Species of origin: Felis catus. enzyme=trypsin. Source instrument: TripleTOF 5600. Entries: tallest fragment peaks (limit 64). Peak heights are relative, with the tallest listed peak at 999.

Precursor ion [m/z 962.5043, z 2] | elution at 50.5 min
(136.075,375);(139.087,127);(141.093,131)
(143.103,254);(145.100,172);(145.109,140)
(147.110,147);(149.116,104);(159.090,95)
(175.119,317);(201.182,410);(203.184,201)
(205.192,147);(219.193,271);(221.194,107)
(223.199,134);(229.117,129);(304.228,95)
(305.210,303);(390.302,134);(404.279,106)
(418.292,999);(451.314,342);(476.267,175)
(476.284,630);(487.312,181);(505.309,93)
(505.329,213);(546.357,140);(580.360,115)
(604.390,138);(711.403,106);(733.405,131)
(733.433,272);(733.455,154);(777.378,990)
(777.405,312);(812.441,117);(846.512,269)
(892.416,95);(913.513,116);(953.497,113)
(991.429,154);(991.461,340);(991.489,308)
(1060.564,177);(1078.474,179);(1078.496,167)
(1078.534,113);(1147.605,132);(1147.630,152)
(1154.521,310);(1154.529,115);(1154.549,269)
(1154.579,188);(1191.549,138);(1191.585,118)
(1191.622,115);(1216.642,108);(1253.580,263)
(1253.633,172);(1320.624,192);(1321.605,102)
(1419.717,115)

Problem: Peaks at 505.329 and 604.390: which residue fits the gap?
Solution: Gap of 99.061 observed, consistent with residue mass 99.068 for valine (V).

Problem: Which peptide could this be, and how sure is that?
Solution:
* (+304.21)-LSVEIWDWDLTSR 99%

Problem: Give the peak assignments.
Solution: 175.119: y1; 476.284: y4; 777.378: y6; 892.416: y7; 1078.496: y8; 1191.585: y9; 1320.624: y10; 1419.717: y11; 418.292: b1; 505.329: b2; 604.390: b3; 733.433: b4; 846.512: b5; 1147.630: b7; 487.312: b2-H2O; 390.302: a1; 953.497: precursor-H2O++; 159.090: imm(W); 305.210: tag ion

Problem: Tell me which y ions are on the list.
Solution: y1, y4, y6, y7, y8, y9, y10 and y11.

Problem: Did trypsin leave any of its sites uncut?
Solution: There are none.

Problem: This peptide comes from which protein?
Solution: Protein kinase C (PRKCB, A0ABI7YS37), residues 240 to 252.

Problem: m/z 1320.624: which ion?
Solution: m/z 1320.624 represents y10, namely the last 10 residues (EIWDWDLTSR), charge 1+.